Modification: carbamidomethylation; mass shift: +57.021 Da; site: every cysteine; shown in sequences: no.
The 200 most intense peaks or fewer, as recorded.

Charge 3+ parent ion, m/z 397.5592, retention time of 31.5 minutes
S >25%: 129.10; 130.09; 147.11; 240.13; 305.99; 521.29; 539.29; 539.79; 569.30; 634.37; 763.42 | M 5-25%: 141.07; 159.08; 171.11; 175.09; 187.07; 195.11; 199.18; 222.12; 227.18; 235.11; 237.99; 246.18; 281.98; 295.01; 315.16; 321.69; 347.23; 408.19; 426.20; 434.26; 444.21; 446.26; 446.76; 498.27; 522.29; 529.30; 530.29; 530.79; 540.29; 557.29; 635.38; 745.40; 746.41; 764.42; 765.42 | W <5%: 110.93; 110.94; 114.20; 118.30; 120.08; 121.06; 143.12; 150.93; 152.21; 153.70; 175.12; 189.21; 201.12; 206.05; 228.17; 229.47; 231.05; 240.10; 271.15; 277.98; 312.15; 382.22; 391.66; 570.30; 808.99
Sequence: LGEKELSSTVK
Confidence in the match: confident
Modifications: none
Molecular formula: C51H91N13O19
Precursor error: +0.3 ppm
Intensity explained: 65%
Protein match: Intron Large complex component GCFC2 (GCFC2, P16383)
Organism: Homo sapiens
Stretches of unproven order: none
Labelled peaks:
147.11  y1
246.18  y2
347.23  y3
434.26  y4
521.29  y5
634.37  y6
763.42  y7
382.22  y7²⁺
446.26  y8²⁺
539.29  y10²⁺
171.11  b2
557.29  b5
129.10  y1-H2O
130.09  y1-NH3
228.17  y2-H2O
745.40  y7-H2O
530.29  y10-H2O²⁺
143.12  a2
529.30  a5
159.08  int. GE-CO
187.07  int. GE
201.12  int. LS
315.16  int. GEK
444.21  int. GEKE
446.76  y8²⁺ iso1
522.29  y5 iso1
530.79  y10-H2O²⁺ iso1
539.79  y10²⁺ iso1
540.29  y10²⁺ iso2
635.38  y6 iso1
746.41  y7-H2O iso1
764.42  y7 iso1
765.42  y7 iso2

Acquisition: The sample under study is from Homo sapiens. MS2 fragmentation method: HCD.